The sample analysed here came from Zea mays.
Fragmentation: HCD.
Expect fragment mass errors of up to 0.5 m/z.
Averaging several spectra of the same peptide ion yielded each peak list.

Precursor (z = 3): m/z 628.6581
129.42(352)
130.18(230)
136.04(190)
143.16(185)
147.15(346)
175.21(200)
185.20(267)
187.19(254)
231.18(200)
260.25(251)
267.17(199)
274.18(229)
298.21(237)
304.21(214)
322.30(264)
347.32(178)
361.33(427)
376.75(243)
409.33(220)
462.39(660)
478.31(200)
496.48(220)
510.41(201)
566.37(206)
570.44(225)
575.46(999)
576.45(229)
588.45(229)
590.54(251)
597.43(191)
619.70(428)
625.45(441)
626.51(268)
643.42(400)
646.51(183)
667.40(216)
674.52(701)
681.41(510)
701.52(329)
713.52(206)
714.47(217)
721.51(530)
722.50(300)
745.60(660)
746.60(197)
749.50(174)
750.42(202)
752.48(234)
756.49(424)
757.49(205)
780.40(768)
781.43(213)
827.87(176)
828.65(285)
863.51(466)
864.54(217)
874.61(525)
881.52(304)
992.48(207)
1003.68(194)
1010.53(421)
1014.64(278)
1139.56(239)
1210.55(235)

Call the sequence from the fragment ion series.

Charge 3+ and m/z 628.6581 put the neutral mass of the precursor at 1882.952 Da.

From the C-terminus, the y series, with water plus one proton (19.018) as its origin:
y1 147.15: +128.13 = K/Q
y2 260.25: +113.10 = L/I
y3 361.33: +101.08 = T
y4 462.39: +101.06 = T
y5 575.46: +113.07 = L/I
y6 674.52: +99.06 = V
y7 745.60: +71.08 = A
y8 874.61: +129.01 = E
y9 1003.68: +129.07 = E
Last y ion to whole peptide (MH+): 880.28 = a gap of unknown composition

The b series goes from the N-terminus, and its starting value is a proton (1.007):
b? 566.37: +565.36 = a gap of unknown composition
b? 681.41: +115.04 = D
b? 780.40: +98.99 = V
b? 881.52: +101.12 = T
b? 1010.53: +129.01 = E
b? 1139.56: +129.03 = E
b? 1210.55: +70.99 = A

Result: [565.36 Da]DVTEEAVLTTL(K/Q), incomplete where a mass is shown. Each L may be isoleucine.

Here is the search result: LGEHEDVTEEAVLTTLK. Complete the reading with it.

565.36 = LGEHE (calculated 565.250)
The peptide's calculated mass is 1882.952 Da.

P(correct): 99%
Matched peaks:
147.15	y1
260.25	y2
361.33	y3
462.39	y4
575.46	y5
674.52	y6
745.60	y7
874.61	y8
1003.68	y9
566.37	b5
681.41	b6
780.40	b7
881.52	b8
1010.53	b9
1139.56	b10
570.44	b10^2
1210.55	b11
863.51	b8-18
992.48	b9-18
646.51	b12-18^2
143.16	a2
409.33	a4
752.48	a7
576.45	y5 iso1
746.60	y7 iso1
781.43	b7 iso1
864.54	b8-18 iso1